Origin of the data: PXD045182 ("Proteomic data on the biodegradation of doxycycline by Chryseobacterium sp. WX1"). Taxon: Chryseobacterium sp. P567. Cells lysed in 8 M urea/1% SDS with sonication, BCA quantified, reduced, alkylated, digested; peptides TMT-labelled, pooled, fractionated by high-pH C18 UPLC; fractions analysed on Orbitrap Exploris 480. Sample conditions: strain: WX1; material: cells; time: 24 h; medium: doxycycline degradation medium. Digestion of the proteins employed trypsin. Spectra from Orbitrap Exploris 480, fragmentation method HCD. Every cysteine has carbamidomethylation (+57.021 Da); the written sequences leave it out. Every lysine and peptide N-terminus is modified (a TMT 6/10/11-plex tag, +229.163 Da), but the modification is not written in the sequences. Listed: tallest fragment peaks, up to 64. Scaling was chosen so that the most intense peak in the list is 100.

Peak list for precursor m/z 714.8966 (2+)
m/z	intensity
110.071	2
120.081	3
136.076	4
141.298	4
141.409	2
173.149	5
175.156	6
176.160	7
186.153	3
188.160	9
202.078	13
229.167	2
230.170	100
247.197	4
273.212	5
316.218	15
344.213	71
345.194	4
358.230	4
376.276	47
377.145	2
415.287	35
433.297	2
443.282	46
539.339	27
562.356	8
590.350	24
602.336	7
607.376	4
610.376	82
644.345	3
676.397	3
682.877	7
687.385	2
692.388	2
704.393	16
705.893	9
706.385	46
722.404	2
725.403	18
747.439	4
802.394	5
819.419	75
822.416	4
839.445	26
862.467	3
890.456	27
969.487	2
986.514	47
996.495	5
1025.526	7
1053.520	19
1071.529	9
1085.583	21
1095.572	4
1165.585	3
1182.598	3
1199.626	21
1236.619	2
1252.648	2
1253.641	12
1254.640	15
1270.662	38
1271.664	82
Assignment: NVFNDAYK [high, 99%]
PTMs: only the fixed ones | Precursor mass error: -2.0 ppm | Explained intensity: 73% | Source protein: DNA recombination protein RmuC (EU348_12435, A0A411DNS2) | Protein positions: 451-458 | Neutral mass: 1427.779 Da
Annotated peaks:
110.071	2	?
120.081	3	Imm-F
136.076	4	Imm-Y
141.298	4	?
141.409	2	?
173.149	5	?
175.156	6	?
176.160	7	?
186.153	3	?
188.160	9	?
202.078	13	?
229.167	2	?
230.170	100	intact tag
247.197	4	?
273.212	5	?
316.218	15	a1
344.213	71	b1
345.194	4	?
358.230	4	?
376.276	47	y1
377.145	2	int. FND
415.287	35	a2
433.297	2	?
443.282	46	b2
539.339	27	y2
562.356	8	a3
590.350	24	b3
602.336	7	?
607.376	4	?
610.376	82	y3
644.345	3	?
676.397	3	a4
682.877	7	?
687.385	2	?
692.388	2	?
704.393	16	b4
705.893	9	precursor-H2O++
706.385	46	precursor-NH3++
722.404	2	?
725.403	18	y4
747.439	4	?
802.394	5	b5-NH3
819.419	75	b5
822.416	4	y5-NH3
839.445	26	y5
862.467	3	a6
890.456	27	b6
969.487	2	y6-NH3
986.514	47	y6
996.495	5	?
1025.526	7	a7
1053.520	19	b7
1071.529	9	?
1085.583	21	y7
1095.572	4	?
1165.585	3	?
1182.598	3	?
1199.626	21	?
1236.619	2	?
1252.648	2	?
1253.641	12	?
1254.640	15	?
1270.662	38	?
1271.664	82	?